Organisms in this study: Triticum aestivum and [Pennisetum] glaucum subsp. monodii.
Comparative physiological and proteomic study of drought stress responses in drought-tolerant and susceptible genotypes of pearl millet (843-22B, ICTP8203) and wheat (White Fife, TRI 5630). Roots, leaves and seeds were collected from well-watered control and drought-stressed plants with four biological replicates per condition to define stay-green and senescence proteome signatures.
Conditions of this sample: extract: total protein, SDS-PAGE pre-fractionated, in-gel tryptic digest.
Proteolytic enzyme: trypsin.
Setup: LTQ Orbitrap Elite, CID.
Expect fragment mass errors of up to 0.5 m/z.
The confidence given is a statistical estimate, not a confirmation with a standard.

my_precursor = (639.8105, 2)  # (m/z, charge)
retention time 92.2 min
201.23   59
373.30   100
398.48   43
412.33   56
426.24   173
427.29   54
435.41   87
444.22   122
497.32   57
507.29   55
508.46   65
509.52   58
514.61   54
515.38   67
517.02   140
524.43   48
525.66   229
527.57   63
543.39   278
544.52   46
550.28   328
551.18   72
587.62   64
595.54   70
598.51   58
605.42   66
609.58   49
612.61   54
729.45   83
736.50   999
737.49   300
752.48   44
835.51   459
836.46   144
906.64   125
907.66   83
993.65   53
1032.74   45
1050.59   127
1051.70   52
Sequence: DLGSAVWDM[Oxidation]IR
Assignment confidence: 99%
Modifications: oxidation on M9 | Molecular formula: C55H87N15O18S | Calculated mass: 1277.6074 Da | Precursor error: -0.8 ppm | Intensity explained: 79% | Cleavages seen: 7 of 10 | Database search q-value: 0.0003 | Observed mass: 1277.606 Da | Stretches of unproven order: D1-L2, M9-R11
Fragment annotation:
y5	736.50
y6	835.51
y4	550.28
y5 isotope	737.49
b6	543.39
b5-H2O	426.24
y6 isotope	836.46
y9-H2O^2	517.02
y9	1050.59
y7	906.64
b5	444.22
b4	373.30
y3	435.41
y7 isotope	907.66
b7	729.45
y4 isotope	551.18
a6	515.38
a2	201.23
y8^2	497.32
b5-H2O isotope	427.29
y8	993.65
y9 isotope	1051.70
b6 isotope	544.52
y9-H2O	1032.74